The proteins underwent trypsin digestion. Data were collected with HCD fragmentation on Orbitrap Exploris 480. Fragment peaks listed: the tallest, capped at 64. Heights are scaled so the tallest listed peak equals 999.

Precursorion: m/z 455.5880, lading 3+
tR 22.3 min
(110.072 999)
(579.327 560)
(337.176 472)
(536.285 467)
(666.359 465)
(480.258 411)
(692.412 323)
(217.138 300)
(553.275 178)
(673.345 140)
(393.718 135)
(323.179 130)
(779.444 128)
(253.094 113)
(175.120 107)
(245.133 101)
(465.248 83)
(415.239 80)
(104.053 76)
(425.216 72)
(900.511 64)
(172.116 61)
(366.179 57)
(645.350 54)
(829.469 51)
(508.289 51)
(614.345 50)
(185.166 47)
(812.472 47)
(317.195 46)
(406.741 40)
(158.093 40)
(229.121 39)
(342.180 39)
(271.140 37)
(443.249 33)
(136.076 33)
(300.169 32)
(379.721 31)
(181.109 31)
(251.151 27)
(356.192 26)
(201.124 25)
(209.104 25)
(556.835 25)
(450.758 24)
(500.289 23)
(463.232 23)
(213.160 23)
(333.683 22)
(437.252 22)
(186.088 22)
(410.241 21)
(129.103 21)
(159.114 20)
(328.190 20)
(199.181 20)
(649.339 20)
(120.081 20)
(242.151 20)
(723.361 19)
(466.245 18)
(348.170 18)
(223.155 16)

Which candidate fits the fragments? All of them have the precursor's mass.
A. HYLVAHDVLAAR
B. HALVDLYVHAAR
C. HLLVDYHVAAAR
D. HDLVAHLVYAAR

D
Looking at matched b and y ions, we get 3 for A, 7 for B, 4 for C and 20 for D.

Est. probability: 99%
Ion assignments:
y1 175.120
y3 317.195
y4 480.258
y5 579.327
y6 692.412
y7 829.469
y7(2+) 415.239
y8 900.511
y8(2+) 450.758
y9(2+) 500.289
y10(2+) 556.835
y11(2+) 614.345
b2 253.094
b3 366.179
b4 465.248
b5 536.285
b6 673.345
b6(2+) 337.176
b7(2+) 393.718
b8(2+) 443.249
y1-NH3 158.093
y3-NH3 300.169
y4-NH3 463.232
b3-H2O 348.170
a4 437.252
a5 508.289
a6 645.350
internal-AH-CO 181.109
internal-LV-CO 185.166
internal-DL-CO 201.124
internal-AH 209.104
internal-LV 213.160
internal-HL-CO 223.155
internal-DL 229.121
internal-HL 251.151
internal-DLV 328.190
imm. H 110.072
imm. Y 136.076